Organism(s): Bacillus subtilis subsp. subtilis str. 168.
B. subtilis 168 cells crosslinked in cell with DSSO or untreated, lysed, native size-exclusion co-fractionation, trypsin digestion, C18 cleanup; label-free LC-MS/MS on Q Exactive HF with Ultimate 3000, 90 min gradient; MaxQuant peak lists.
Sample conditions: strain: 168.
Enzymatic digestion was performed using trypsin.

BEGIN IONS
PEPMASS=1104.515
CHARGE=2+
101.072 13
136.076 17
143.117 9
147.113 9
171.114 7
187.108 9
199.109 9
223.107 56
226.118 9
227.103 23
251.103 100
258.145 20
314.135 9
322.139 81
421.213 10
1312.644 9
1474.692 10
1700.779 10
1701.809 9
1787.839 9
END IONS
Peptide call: SYAVSPEYGDFEMMLDILK
Posterior probability: 0.90
Formula: C100H150N20O32S2
Protein match: Protein DltD (dltD, P39578)
Protein positions: 285-303
Taxon: Bacillus subtilis
Precursor neutral mass: 2207.015 Da
Assignments:
136.076  immonium Y
143.117  int(AV-CO)
147.113  y1+
171.114  int(AV)
187.108  int(VS)
199.109  int(PE-CO)
223.107  a2+
227.103  int(PE)
251.103  b2+
258.145  int(AVS)
314.135  int(SPE)
322.139  b3+
1474.692  y12+
1700.779  y14+